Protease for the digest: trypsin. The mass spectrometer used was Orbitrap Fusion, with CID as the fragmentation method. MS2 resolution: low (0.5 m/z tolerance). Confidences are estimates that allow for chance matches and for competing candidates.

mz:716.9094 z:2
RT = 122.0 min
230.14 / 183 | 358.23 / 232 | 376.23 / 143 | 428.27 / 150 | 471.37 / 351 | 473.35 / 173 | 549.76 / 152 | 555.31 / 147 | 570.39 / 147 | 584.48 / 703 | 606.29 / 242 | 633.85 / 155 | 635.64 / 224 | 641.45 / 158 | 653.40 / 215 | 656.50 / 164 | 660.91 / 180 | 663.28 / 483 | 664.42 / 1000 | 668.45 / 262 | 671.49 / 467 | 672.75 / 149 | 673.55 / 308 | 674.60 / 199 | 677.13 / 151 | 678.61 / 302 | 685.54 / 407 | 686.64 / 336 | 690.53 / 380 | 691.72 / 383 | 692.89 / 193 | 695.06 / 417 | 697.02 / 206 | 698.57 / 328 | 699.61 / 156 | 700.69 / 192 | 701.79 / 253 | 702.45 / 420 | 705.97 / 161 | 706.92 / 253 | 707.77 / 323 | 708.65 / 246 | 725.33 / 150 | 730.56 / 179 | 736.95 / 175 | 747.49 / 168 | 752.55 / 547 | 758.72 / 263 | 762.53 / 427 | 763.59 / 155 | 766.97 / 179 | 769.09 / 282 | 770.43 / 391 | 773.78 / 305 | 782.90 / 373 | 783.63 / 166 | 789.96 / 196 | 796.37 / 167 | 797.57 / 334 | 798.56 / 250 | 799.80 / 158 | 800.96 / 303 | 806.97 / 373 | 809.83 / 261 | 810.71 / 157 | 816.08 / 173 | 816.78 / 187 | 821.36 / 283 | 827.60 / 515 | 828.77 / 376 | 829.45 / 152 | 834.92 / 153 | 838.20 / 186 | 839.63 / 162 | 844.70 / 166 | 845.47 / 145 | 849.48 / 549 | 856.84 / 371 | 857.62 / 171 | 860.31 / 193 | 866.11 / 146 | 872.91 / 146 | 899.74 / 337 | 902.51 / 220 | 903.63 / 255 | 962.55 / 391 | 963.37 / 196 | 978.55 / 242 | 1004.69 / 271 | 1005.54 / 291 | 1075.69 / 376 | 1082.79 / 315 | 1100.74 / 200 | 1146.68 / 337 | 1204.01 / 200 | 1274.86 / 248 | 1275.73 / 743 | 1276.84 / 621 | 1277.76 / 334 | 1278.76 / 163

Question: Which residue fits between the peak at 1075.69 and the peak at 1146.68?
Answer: A gap of 70.99 fits alanine (A), residue mass 71.04.

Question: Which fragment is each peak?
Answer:
584.48 b4
849.48 y8
752.55 b6-H2O
827.60 b7
663.28 y6
671.49 b5
762.53 y7
962.55 y9
770.43 b6
1075.69 y10
471.37 b3
1146.68 y11
707.77 precursor-H2O^2+
606.29 y5
358.23 b2
653.40 b5-H2O
1100.74 b9
963.37 y9 M+1
763.59 y7 M+1

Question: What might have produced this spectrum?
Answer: (tmt)-GALLSVGWSTGR
Chance of being right: 99%

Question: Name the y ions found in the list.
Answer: y5, y6, y7, y8, y9, y10 and y11.